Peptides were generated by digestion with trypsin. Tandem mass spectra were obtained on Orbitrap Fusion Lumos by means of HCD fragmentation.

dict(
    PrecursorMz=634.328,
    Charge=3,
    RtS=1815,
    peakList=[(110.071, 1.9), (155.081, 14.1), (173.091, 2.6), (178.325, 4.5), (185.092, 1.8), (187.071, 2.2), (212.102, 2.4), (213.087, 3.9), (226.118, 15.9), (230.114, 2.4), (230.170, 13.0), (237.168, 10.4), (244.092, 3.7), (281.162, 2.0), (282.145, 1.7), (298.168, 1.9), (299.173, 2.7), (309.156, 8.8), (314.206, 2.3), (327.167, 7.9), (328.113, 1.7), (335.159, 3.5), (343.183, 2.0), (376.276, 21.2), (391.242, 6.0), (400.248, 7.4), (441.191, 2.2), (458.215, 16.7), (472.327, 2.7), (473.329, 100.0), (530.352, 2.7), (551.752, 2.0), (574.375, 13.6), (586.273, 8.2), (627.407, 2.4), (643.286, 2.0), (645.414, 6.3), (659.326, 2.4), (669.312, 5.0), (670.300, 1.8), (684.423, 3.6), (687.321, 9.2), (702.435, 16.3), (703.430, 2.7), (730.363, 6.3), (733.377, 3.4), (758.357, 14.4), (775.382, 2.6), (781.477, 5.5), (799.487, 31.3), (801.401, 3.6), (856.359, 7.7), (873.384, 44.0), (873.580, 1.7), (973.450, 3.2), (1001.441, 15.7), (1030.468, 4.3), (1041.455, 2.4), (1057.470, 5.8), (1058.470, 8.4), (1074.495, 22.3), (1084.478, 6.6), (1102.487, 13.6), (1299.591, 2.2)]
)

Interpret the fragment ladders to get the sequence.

The precursor sits at m/z 634.328 with charge 3+, so the neutral mass is 1899.962 Da.

The y ladder begins at 19.018 (water plus a proton) and is read from the C-terminus:
y1 376.276: +357.258 = K(+229.16)
y2 473.329: +97.053 = P
y3 574.375: +101.046 = T
y4 645.414: +71.039 = A
y5 702.435: +57.021 = G
y6 799.487: +97.052 = P
From the end of the y ladder to the whole peptide (MH+): 1101.48 = an unread stretch

Series: b; read from: N-terminus; start: a proton (1.007):
b ion 458.215: +457.208 = an unread stretch
b ion 586.273: +128.058 = Q
b ion 687.321: +101.048 = T
b ion 758.357: +71.036 = A
b ion 873.384: +115.027 = D
b ion 1001.441: +128.057 = Q
b ion 1102.487: +101.046 = T

Sequence with mass gaps: {457.208}QTADQTPGATPK(+229.16).

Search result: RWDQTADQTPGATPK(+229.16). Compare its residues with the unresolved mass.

Gap 457.208 -> RWD (457.207)
Whole peptide: calculated 1899.964 Da, measured 1899.962.

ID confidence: confident
Annotated peaks:
| m/z | ion |
|---|---|
| 376.276 | y1+ |
| 473.329 | y2+ |
| 237.168 | y2++ |
| 574.375 | y3+ |
| 645.414 | y4+ |
| 702.435 | y5+ |
| 799.487 | y6+ |
| 400.248 | y6++ |
| 458.215 | b3+ |
| 586.273 | b4+ |
| 687.321 | b5+ |
| 758.357 | b6+ |
| 873.384 | b7+ |
| 1001.441 | b8+ |
| 1102.487 | b9+ |
| 551.752 | b9++ |
| 627.407 | y4-H2O+ |
| 314.206 | y4-H2O++ |
| 684.423 | y5-H2O+ |
| 781.477 | y6-H2O+ |
| 391.242 | y6-H2O++ |
| 441.191 | b3-NH3+ |
| 669.312 | b5-H2O+ |
| 670.300 | b5-NH3+ |
| 335.159 | b5-H2O++ |
| 856.359 | b7-NH3+ |
| 1084.478 | b9-H2O+ |
| 659.326 | a5+ |
| 730.363 | a6+ |
| 973.450 | a8+ |
| 1074.495 | a9+ |
| 155.081 | int PG |
| 173.091 | int TA |
| 187.071 | int AD |
| 212.102 | int QT-H2O |
| 226.118 | int PGA |
| 230.114 | int QT |
| 244.092 | int DQ |
| 309.156 | int QTP-H2O |
| 327.167 | int QTP |
| 230.170 | cleaved tag |